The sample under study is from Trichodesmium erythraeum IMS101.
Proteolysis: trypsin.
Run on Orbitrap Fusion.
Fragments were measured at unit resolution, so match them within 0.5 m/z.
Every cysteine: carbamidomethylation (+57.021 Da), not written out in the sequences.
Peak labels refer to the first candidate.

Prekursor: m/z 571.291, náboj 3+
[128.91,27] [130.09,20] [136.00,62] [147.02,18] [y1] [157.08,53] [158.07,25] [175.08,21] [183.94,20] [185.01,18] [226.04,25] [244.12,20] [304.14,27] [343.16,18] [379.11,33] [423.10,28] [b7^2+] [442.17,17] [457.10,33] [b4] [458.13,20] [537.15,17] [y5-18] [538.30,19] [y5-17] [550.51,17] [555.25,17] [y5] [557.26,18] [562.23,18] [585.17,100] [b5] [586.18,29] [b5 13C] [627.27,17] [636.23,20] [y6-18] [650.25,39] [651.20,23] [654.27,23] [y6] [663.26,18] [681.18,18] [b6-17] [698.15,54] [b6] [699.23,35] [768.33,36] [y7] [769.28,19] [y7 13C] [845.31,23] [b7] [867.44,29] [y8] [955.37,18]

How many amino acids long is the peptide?
Residues: 15.

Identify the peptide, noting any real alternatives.
HGFDQIM[+15.9949]VNVSHLAK 0.99

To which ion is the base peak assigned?
For m/z 585.17, the assignment is b5: the first 5 residues (HGFDQ), charge 1+.